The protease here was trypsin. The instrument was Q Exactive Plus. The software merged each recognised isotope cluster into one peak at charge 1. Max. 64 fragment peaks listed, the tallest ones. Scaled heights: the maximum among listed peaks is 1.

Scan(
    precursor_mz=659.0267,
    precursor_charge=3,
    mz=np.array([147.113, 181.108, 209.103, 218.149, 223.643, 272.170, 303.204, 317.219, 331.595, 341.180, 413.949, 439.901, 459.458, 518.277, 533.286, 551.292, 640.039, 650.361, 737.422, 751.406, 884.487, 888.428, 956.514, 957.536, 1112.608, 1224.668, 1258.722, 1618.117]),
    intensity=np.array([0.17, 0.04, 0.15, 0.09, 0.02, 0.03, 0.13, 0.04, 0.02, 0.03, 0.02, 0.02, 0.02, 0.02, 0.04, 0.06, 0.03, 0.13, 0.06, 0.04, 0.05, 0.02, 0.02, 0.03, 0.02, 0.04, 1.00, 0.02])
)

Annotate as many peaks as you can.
{"y1+ +K": 147.113, "y2+ +A": 218.149, "y3+ +V": 317.219, "y7+": 737.422, "y8+ +F": 884.487, "y11+ +PDK": 1224.668, "b2+ +HA": 209.103, "b6+": 551.292, "b7+ +V": 650.361, "b8+ +T": 751.406, "b6-H2O+": 533.286, "a2+": 181.108, "internal PDK": 341.180}

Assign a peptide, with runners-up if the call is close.
HAGVSVVTPDKFFSSVVAK (prob. 0.99)

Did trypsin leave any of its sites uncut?
Count: 1. Location: after K11.

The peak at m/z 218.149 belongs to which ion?
The ion at m/z 218.149 is y2+, corresponding to the last 2 residues (AK), charge 1+.

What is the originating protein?
Putative THUMP domain protein (NVIE_010190, A0A060HIU3), residues 156 to 174.